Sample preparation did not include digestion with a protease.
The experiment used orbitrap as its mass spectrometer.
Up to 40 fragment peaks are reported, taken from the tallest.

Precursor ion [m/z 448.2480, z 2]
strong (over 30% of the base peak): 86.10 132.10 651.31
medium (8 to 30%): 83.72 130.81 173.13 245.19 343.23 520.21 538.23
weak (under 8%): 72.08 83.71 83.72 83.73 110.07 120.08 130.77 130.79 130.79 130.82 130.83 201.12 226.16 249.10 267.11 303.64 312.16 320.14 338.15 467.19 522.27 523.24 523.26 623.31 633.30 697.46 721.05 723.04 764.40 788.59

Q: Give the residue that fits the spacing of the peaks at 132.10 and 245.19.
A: The peaks are 113.09 apart, matching leucine or isoleucine (L/I) with residue mass 113.08.

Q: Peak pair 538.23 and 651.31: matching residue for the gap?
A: The spacing of 113.08 matches leucine or isoleucine (L/I), whose residue mass is 113.08.

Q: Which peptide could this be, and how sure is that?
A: EHAEALLL [very strong, 99%]

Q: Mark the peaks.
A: [(86.10, "imm(L/I)"), (110.07, "imm(H)"), (132.10, "y1"), (245.19, "y2"), (249.10, "b2-H2O"), (267.11, "b2"), (320.14, "b3-H2O"), (338.15, "b3"), (467.19, "b4"), (520.21, "b5-H2O"), (538.23, "b5"), (623.31, "a6"), (633.30, "b6-H2O"), (651.31, "b6"), (764.40, "b7")]

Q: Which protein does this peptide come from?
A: Sterol regulatory element-binding protein 1 (SREBF1, P36956), residues 1085 to 1092.

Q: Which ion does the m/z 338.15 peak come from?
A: The identity of the m/z 338.15 peak is b3: the first 3 residues (EHA), charge 1+.

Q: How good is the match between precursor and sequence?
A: The calculated value is m/z 448.2478, and the resulting error is +0.4 ppm.

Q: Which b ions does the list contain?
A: b2, b3, b4, b5, b6 and b7.